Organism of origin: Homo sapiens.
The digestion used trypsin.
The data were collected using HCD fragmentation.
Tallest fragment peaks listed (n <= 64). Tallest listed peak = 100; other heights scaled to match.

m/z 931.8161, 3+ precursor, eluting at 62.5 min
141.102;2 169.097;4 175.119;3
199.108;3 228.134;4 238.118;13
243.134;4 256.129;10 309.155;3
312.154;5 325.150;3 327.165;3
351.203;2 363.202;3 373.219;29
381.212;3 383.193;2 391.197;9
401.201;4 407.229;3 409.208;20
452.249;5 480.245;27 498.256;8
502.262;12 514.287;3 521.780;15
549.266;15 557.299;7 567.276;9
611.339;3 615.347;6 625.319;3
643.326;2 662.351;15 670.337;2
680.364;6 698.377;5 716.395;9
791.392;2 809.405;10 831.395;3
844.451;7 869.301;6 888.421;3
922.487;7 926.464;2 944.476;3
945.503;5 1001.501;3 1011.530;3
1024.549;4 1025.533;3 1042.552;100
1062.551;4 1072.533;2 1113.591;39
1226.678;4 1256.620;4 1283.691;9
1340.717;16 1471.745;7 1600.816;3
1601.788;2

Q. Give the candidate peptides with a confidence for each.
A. [-17.0265]-QISPASIELSALEMGGLAPTQTLEPTR
Posterior probability: 0.99

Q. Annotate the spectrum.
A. y1 +R (175.119); y3 +PT (373.219); y4 +E (502.262); y5 +L (615.347); y6 +T (716.395); y7 +Q (844.451); y8 +T (945.503); y9 +P (1042.552); y9 2+ (521.780); y10 +A (1113.591); y10 2+ (557.299); y11 +L (1226.678); y12 +G (1283.691); y13 +G (1340.717); y14 +M (1471.745); b3 +[-17.0265]-QIS (312.154); b4 +P (409.208); b5 +A (480.245); b6 +S (567.276); b7 +I (680.364); b8 +E (809.405); b9 +L (922.487); y6-H2O (698.377); y9-H2O (1024.549); y9-NH3 (1025.533); b4-H2O (391.197); b6-H2O (549.266); b7-H2O (662.351); b8-H2O (791.392); b11-H2O (1062.551); a4 (381.212); a5 (452.249); internal-PA-CO (141.102); internal-PA (169.097); internal-PT (199.108); internal-GGL (228.134); internal-SPA-H2O (238.118); internal-IE (243.134); internal-SPA (256.129); internal-PTQ-H2O (309.155); internal-PTQ (327.165); internal-ASIE (401.201); internal-PASIE (498.256); internal-PASIEL (611.339); internal-PTQTLE (670.337)

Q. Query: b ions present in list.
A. b3, b4, b5, b6, b7, b8 and b9.

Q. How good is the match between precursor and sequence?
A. Calc. m/z 931.8161, error -0.1 ppm.